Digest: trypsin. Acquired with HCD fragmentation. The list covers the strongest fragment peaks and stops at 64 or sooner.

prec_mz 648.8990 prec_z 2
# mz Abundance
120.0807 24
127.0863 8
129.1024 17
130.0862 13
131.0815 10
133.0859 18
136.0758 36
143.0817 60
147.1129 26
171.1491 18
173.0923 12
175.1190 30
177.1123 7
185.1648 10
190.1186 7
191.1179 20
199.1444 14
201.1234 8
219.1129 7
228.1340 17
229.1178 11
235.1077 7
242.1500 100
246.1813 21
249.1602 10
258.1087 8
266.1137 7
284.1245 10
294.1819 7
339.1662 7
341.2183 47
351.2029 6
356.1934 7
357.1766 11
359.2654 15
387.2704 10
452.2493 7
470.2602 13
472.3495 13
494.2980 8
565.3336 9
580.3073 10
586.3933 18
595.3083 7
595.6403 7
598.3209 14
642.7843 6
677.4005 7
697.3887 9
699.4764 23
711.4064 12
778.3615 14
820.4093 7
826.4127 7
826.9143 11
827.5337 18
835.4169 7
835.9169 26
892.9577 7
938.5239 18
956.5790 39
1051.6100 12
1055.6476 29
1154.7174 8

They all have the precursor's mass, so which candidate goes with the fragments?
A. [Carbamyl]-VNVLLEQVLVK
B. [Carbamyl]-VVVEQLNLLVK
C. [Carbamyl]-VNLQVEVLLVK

Choose B, [Carbamyl]-VVVEQLNLLVK. The b and y ion matches total 10 for A, 18 for B and 8 for C.

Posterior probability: 99%
Interpreted peaks: 147.1129 = y(1), 246.1813 = y(2), 359.2654 = y(3), 472.3495 = y(4), 586.3933 = y(5), 699.4764 = y(6), 827.5337 = y(7), 956.5790 = y(8), 1055.6476 = y(9), 1154.7174 = y(10), 143.0817 = b(1), 242.1500 = b(2), 341.2183 = b(3), 470.2602 = b(4), 598.3209 = b(5), 711.4064 = b(6), 938.5239 = b(8), 1051.6100 = b(9), 129.1024 = y(1)-H2O, 130.0862 = y(1)-NH3, 452.2493 = b(4)-H2O, 580.3073 = b(5)-H2O, 171.1491 = int(VV-CO), 199.1444 = int(VV), 201.1234 = int(VE-CO), 228.1340 = int(LN), 229.1178 = int(VE), 258.1087 = int(EQ), 339.1662 = int(VEQ-H2O), 356.1934 = int(QLN), 357.1766 = int(VEQ)